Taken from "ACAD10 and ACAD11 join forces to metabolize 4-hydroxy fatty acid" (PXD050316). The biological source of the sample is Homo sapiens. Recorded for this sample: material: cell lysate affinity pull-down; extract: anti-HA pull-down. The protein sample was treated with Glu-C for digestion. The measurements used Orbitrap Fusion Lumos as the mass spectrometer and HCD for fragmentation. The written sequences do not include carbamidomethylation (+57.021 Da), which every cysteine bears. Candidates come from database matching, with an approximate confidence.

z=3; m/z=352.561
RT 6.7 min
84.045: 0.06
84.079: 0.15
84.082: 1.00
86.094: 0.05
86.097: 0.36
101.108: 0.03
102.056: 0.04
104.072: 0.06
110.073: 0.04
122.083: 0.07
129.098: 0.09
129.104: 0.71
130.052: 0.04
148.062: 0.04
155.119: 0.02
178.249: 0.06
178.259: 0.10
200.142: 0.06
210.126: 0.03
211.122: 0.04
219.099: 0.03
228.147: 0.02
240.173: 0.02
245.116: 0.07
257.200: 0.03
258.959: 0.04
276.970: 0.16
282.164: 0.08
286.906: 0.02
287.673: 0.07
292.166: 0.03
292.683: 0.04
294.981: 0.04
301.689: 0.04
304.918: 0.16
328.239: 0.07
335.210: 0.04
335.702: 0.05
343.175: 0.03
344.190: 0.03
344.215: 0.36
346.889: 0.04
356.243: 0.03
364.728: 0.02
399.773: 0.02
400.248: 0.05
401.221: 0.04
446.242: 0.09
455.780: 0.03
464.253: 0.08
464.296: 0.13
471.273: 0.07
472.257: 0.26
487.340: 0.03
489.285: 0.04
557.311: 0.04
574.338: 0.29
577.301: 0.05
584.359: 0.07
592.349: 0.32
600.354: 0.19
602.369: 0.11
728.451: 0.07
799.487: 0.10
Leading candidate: KKAKKARPE
Confidence: 99%
Modifications: none | Theoretical neutral mass: 1054.6611 Da | Intensity explained: 47% | Bond coverage: 8 of 8 | Protein match: Pescadillo homolog (PES1, O00541) | Taxon: Homo sapiens | Stretches of unproven order: none
Assignments: 84.082 [imm. K-NH3] | 129.104 [b2++] | 472.257 [y4] | 600.354 [y5] | 464.296 [y8++] | 799.487 [y7] | 245.116 [y2] | 728.451 [y6] | 328.239 [b3] | 84.045 [imm. E-H2O] | 400.248 [y7++] | 346.889 [precursor-NH3+++] | 401.221 [y3] | 102.056 [imm. E] | 130.052 [y1-H2O] | 148.062 [y1] | 455.780 [y8-NH3++] | 292.166 [y5-NH3++] | 356.243 [int KAR] | 257.200 [b2] | 101.108 [a1] | 364.728 [y6++] | 240.173 [b2-NH3]